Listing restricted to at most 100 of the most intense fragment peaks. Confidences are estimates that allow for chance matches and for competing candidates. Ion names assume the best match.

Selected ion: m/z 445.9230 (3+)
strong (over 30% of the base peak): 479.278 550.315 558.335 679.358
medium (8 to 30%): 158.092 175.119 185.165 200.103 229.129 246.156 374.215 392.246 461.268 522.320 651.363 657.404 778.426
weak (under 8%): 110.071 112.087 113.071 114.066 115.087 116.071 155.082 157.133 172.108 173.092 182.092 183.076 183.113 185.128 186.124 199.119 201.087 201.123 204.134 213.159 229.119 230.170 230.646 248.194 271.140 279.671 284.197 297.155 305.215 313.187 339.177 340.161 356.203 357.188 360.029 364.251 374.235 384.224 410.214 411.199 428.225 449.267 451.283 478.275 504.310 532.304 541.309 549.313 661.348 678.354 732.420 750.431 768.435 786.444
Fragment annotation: 175.119 [y1 +R], 246.156 [y2 +A], 374.215 [y3 +Q], 558.335 [y5 +IA], 279.671 [y5²⁺], 657.404 [y6 +V], 786.444 [y7 +E], 392.246 [b1 +[TMTpro]-S], 479.278 [b2 +S], 550.315 [b3 +A], 679.358 [b4 +E], 778.426 [b5 +V], 158.092 [y1-NH3], 229.129 [y2-NH3], 356.203 [y3-H2O], 357.188 [y3-NH3], 428.225 [y4-NH3], 541.309 [y5-NH3], 768.435 [y7-H2O], 461.268 [b2-H2O], 532.304 [b3-H2O], 661.348 [b4-H2O], 364.251 [a1], 451.283 [a2], 522.320 [a3], 651.363 [a4], 750.431 [a5], 157.133 [int(IA-CO)], 172.108 [int(AQ-CO)], 173.092 [int(AE-CO)], 183.076 [int(AE-H2O)], 185.128 [int(IA)], 185.165 [int(VI-CO)], 200.103 [int(AQ)], 201.087 [int(AE)], 201.123 [int(EV-CO)], 213.159 [int(VI)], 229.119 [int(EV)], 271.140 [int(AQA)], 284.197 [int(VIA)], 313.187 [int(IAQ)], 384.224 [int(IAQA)], 112.087 [immonium R-NH3], 305.215 [tag ion]
First choice: [TMTpro]-SSAEVIAQAR
ID confidence: 0.99
Runners-up: nothing close
Chemical formula: C50[13C]7H99N15[15N]2O19 | Monoisotopic mass: 1334.7479 Da | Error: -0.5 ppm | Explained intensity: 90% | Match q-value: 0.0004 | Residues whose order the peaks leave open: I6-A7

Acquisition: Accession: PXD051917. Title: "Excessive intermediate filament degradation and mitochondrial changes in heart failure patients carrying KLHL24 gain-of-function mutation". The sample comes from Homo sapiens. Protease: trypsin. Fragment spectra were generated by HCD and measured on Orbitrap Exploris 480.